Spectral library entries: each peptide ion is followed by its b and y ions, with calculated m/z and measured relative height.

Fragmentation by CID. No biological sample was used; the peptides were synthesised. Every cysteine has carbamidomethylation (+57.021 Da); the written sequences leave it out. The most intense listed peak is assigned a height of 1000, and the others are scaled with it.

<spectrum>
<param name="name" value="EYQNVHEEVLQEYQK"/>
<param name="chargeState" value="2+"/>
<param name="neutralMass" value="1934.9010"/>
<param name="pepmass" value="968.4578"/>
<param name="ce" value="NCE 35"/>
<mass>421.172 438.235 515.217 518.769 535.215 567.277 634.283 651.820 685.323 695.336 701.354 749.844 758.376 771.342 808.420 822.405 831.376 895.405 900.385 903.936 907.488 1029.427 1036.531 1128.496 1165.573 1241.580 1302.632 1369.638 1401.701 1498.681 1515.744 1661.744</mass>
<int>35 123 35 53 35 228 105 53 70 175 35 140 158 105 298 158 18 70 263 631 316 175 298 228 421 211 1000 175 140 123 88 105</int>
<assignment>"b_3" "y_3" "b_8²⁺" "y_8²⁺" "b_4" "y_4" "b_5" "y_10²⁺" "b_11²⁺" "y_5" "y_11²⁺" "b_12²⁺" "y_12²⁺" "b_6" "y_6" "y_13²⁺" "b_13²⁺" "b_14²⁺" "b_7" "y_14²⁺" "y_7" "b_8" "y_8" "b_9" "y_9" "b_10" "y_10" "b_11" "y_11" "b_12" "y_12" "b_13"</assignment>
</spectrum>

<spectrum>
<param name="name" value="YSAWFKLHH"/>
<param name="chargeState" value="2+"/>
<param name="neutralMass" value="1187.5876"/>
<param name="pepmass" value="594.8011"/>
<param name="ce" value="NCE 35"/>
<mass>251.103 293.136 322.140 341.195 406.220 434.235 469.753 508.219 513.269 517.266 534.315 655.287 681.383 783.382 867.462 896.466 938.500 1025.532 1033.525</mass>
<int>80 60 40 20 120 210 590 140 380 110 290 80 720 120 350 210 160 30 1000</int>
<assignment>"b_2" "y_2" "b_3" "y_5²⁺" "y_3" "y_6²⁺" "y_7²⁺" "b_4" "y_8²⁺" "b_8²⁺" "y_4" "b_5" "y_5" "b_6" "y_6" "b_7" "y_7" "y_8" "b_8"</assignment>
</spectrum>

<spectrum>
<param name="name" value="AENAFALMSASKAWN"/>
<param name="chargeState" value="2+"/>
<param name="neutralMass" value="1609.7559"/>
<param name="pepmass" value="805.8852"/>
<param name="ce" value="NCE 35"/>
<mass>319.140 386.167 390.177 518.272 533.235 604.273 605.304 611.300 646.819 648.824 676.341 705.845 717.357 739.858 763.373 770.367 848.397 894.414 935.429 1006.466 1007.498 1078.535 1093.498 1221.593 1225.603 1292.630 1478.710</mass>
<int>70 10 20 70 30 40 100 60 160 20 70 30 150 1000 130 40 80 100 50 50 70 60 70 90 20 550 50</int>
<assignment>"y_2" "b_4" "y_3" "y_4" "b_5" "b_6" "y_5" "b_12²⁺" "b_13²⁺" "y_12²⁺" "y_6" "y_13²⁺" "b_7" "b_14²⁺" "y_7" "y_14²⁺" "b_8" "y_8" "b_9" "b_10" "y_9" "y_10" "b_11" "b_12" "y_11" "b_13" "b_14"</assignment>
</spectrum>

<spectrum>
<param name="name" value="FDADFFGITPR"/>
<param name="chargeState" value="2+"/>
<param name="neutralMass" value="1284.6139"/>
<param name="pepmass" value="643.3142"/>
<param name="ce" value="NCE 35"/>
<mass>263.103 272.172 334.140 373.219 419.235 449.167 486.303 512.267 543.325 569.780 596.235 690.393 743.304 800.325 837.462 913.409 952.489 1014.457 1023.526 1111.510 1138.553</mass>
<int>140 190 70 1000 10 150 120 220 700 20 300 750 320 100 270 790 180 190 260 50 30</int>
<assignment>"b_2" "y_2" "b_3" "y_3" "y_7²⁺" "b_4" "y_4" "y_9²⁺" "y_5" "y_10²⁺" "b_5" "y_6" "b_6" "b_7" "y_7" "b_8" "y_8" "b_9" "y_9" "b_10" "y_10"</assignment>
</spectrum>

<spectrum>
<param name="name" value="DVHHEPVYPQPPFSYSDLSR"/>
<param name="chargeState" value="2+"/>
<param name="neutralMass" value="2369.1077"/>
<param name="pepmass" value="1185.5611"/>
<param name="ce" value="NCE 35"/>
<mass>352.162 375.235 489.220 490.262 577.294 584.785 618.263 697.341 715.316 740.357 778.873 814.384 815.886 827.389 828.407 876.933 941.455 974.458 977.448 998.447 1009.984 1071.510 1074.500 1078.513 1098.505 1128.048 1168.563 1202.559 1296.622 1299.612 1393.675 1396.664 1543.733 1556.738 1655.806 1752.859 1793.828 1881.902 1995.887</mass>
<int>50 60 140 40 20 10 680 10 30 30 10 130 60 50 20 30 30 40 400 20 260 40 10 260 30 360 740 160 20 20 770 20 30 240 20 1000 20 150 50</int>
<assignment>"b_3" "y_3" "b_4" "y_4" "y_5" "y_10²⁺" "b_5" "y_12²⁺" "b_6" "y_6" "y_13²⁺" "b_7" "b_14²⁺" "y_7" "y_14²⁺" "y_15²⁺" "y_16²⁺" "y_8" "b_8" "b_17²⁺" "y_17²⁺" "y_9" "b_9" "y_18²⁺" "b_19²⁺" "y_19²⁺" "y_10" "b_10" "y_11" "b_11" "y_12" "b_12" "b_13" "y_13" "y_14" "y_15" "b_15" "y_16" "b_17"</assignment>
</spectrum>

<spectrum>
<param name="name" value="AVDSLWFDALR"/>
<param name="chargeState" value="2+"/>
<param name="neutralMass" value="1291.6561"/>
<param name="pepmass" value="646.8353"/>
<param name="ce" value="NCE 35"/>
<mass>286.140 288.203 359.240 373.172 460.753 474.267 486.256 504.269 561.783 611.317 621.336 672.335 807.415 819.404 920.499 934.430 1005.468 1007.531 1118.552 1122.558</mass>
<int>40 60 70 50 10 190 290 50 110 210 420 160 1000 140 80 50 50 80 70 170</int>
<assignment>"b_3" "y_2" "y_3" "b_4" "y_7²⁺" "y_4" "b_5" "y_8²⁺" "y_9²⁺" "y_10²⁺" "y_5" "b_6" "y_6" "b_7" "y_7" "b_8" "b_9" "y_8" "b_10" "y_9"</assignment>
</spectrum>

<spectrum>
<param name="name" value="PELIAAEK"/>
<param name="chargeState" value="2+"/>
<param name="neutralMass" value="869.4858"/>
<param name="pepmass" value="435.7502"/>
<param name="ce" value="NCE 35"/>
<mass>147.113 227.103 276.155 322.703 340.187 347.193 387.224 418.230 453.271 524.308 531.314 595.345 644.398 724.388 773.440</mass>
<int>40 380 30 10 200 40 10 300 50 40 360 60 1000 60 270</int>
<assignment>"y_1" "b_2" "y_2" "y_6²⁺" "b_3" "y_3" "y_7²⁺" "y_4" "b_4" "b_5" "y_5" "b_6" "y_6" "b_7" "y_7"</assignment>
</spectrum>

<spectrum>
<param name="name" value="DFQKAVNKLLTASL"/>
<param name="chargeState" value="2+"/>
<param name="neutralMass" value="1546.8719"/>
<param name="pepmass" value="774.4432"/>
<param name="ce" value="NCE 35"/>
<mass>219.134 263.103 290.171 373.245 391.219 466.253 479.800 504.303 515.319 519.256 522.795 579.366 590.293 617.387 629.861 643.396 665.380 689.362 708.896 716.930 745.482 803.405 859.525 931.500 958.593 1029.630 1044.584 1157.725 1258.715 1285.784 1329.753</mass>
<int>10 90 20 180 280 20 20 120 20 120 40 200 350 120 140 330 370 700 750 1000 170 220 440 220 390 560 330 1000 90 10 40</int>
<assignment>"y_2" "b_2" "y_3" "y_7²⁺" "y_4" "b_8²⁺" "y_9²⁺" "y_5" "y_10²⁺" "b_4" "b_9²⁺" "y_11²⁺" "b_5" "y_6" "b_11²⁺" "y_12²⁺" "b_12²⁺" "b_6" "b_13²⁺" "y_13²⁺" "y_7" "b_7" "y_8" "b_8" "y_9" "y_10" "b_9" "y_11" "b_11" "y_12" "b_12"</assignment>
</spectrum>

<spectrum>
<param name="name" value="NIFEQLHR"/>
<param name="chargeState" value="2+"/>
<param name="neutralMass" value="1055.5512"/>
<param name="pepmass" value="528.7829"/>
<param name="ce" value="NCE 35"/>
<mass>175.119 228.134 277.164 312.178 375.203 415.219 425.262 471.761 504.245 553.320 632.304 682.363 745.388 829.432 882.447</mass>
<int>60 160 30 150 120 540 70 110 40 160 30 270 70 1000 120</int>
<assignment>"y_1" "b_2" "y_4²⁺" "y_2" "b_3" "y_6²⁺" "y_3" "y_7²⁺" "b_4" "y_4" "b_5" "y_5" "b_6" "y_6" "b_7"</assignment>
</spectrum>

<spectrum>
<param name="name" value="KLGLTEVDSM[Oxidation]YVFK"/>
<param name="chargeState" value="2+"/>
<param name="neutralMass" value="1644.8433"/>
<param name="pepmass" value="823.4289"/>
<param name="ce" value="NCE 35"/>
<mass>242.186 294.181 371.229 393.250 412.292 453.207 472.258 513.340 545.776 556.313 617.787 627.308 642.382 674.329 676.842 702.839 703.348 741.451 750.376 759.381 790.380 856.477 905.407 943.509 1004.476 1090.545 1133.518 1234.566 1253.608 1347.650 1352.677 1404.672 1499.745 1517.756</mass>
<int>100 210 170 70 190 20 40 100 30 170 50 60 210 30 30 100 110 390 90 410 1000 700 500 30 400 140 330 600 210 20 590 660 220 280</int>
<assignment>"b_2" "y_2" "b_7²⁺" "y_3" "b_4" "y_7²⁺" "b_9²⁺" "b_5" "b_10²⁺" "y_4" "y_10²⁺" "b_11²⁺" "b_6" "y_11²⁺" "b_12²⁺" "y_12²⁺" "y_5" "b_7" "b_13²⁺" "y_13²⁺" "y_6" "b_8" "y_7" "b_9" "y_8" "b_10" "y_9" "y_10" "b_11" "y_11" "b_12" "y_12" "b_13" "y_13"</assignment>
</spectrum>

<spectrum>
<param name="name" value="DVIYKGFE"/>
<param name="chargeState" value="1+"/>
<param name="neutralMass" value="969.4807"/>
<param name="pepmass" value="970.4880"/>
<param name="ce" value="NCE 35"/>
<mass>328.187 480.245 491.250 619.345 643.309 676.366 756.393 823.435 855.461</mass>
<int>250 380 280 80 640 410 230 1000 210</int>
<assignment>"b_3" "y_4" "b_4" "b_5" "y_5" "b_6" "y_6" "b_7" "y_7"</assignment>
</spectrum>